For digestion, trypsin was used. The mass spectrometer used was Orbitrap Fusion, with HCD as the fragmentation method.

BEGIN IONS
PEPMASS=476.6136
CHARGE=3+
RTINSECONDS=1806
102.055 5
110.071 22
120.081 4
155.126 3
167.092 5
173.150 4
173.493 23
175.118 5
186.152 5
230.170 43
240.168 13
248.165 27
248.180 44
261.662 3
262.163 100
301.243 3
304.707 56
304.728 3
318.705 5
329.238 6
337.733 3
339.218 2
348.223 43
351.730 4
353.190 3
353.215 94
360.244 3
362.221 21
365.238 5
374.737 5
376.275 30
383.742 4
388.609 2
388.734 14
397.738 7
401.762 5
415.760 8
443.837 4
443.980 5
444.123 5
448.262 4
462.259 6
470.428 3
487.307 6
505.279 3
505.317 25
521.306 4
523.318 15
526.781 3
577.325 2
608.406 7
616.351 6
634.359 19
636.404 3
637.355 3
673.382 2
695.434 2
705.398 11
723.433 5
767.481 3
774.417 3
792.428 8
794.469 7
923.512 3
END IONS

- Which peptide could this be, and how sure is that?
  [TMT6plex]-VH[Carbamidomethyl]LSAEEK[TMT6plex] [0.90]

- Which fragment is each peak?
  y1 at 376.275; y2 at 505.317; y3 at 634.359; y4 at 705.398; y5 at 792.428; b1 at 329.238; b2 at 523.318; b2²⁺ at 262.163; b3 at 636.404; b3²⁺ at 318.705; b4 at 723.433; b4²⁺ at 362.221; b5 at 794.469; b5²⁺ at 397.738; b6 at 923.512; b6²⁺ at 462.259; b7²⁺ at 526.781; y2-H2O at 487.307; y3-H2O at 616.351; y5-H2O at 774.417; b4-H2O²⁺ at 353.215; b5-H2O²⁺ at 388.734; a1 at 301.243; a3 at 608.406; a4 at 695.434; imm(E) at 102.055; imm(H) at 110.071; cleaved tag at 230.170

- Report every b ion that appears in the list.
  b1, b2, b3, b4, b5, b6 and b7.